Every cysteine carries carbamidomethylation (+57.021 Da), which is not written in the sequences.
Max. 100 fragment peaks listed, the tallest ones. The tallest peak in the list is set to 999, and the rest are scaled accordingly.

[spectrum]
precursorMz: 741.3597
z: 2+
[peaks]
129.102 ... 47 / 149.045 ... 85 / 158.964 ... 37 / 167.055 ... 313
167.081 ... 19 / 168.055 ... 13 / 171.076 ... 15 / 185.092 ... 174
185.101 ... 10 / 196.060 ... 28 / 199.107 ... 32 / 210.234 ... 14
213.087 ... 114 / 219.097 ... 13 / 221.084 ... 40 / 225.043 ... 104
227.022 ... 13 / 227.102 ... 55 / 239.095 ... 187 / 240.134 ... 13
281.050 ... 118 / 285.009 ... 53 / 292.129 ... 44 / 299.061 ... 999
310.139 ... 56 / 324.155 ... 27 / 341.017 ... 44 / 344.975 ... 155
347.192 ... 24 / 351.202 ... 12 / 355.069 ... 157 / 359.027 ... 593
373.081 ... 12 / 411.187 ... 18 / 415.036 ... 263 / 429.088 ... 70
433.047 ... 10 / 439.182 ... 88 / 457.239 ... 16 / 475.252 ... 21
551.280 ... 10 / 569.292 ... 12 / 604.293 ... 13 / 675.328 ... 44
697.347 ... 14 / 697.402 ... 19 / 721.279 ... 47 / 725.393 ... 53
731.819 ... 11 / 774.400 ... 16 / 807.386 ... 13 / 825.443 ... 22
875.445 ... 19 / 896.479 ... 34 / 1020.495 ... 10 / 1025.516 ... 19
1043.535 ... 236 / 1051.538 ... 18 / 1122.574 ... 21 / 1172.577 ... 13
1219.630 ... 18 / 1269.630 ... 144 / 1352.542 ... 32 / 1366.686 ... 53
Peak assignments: 219.10 (y2 +AE), 347.19 (y3 +K), 475.25 (y4 +Q), 604.29 (y5 +E), 675.33 (y6 +A), 774.40 (y7 +V), 875.45 (y8 +T), 1043.54 (y10 +PA), 1172.58 (y11 +E), 1269.63 (y12 +P), 1366.69 (y13 +P), 213.09 (b2 +DP), 310.14 (b3 +P), 439.18 (b4 +E), 807.39 (b8), 457.24 (y4-H2O), 1025.52 (y10-H2O), 292.13 (b3-H2O), 185.09 (a2), 411.19 (a4), 324.16 (int(PPE)), 569.29 (int(PATVAE))
Top hit: DPPEPATVAEQKAE
Estimated confidence: confident
Chemical formula: C63H100N16O25
Error: +0.2 ppm
Matched intensity: 24%
Backbone bonds with an ion: 11 of 13
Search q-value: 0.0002
Protein match: Putative Na+(Li+)/H+ antiporter (NVIE_010660, A0A060HQ28)
Residues: 398-411
Species: Nitrososphaera viennensis

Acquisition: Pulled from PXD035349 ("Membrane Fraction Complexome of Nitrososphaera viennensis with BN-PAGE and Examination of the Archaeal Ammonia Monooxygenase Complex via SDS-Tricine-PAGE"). The sample was sourced from Nitrososphaera viennensis EN76. Sample details: strain: EN76; material: membrane fraction; medium: freshwater medium with ammonium chloride and pyruvate; setting: continuous bioreactor culture; extract: n-dodecyl-beta-D-maltoside solubilised membrane proteins, gel bands. enzyme=trypsin. Instrument: Q Exactive HF. Fragments with a clear isotope pattern were recalculated as singly charged ions.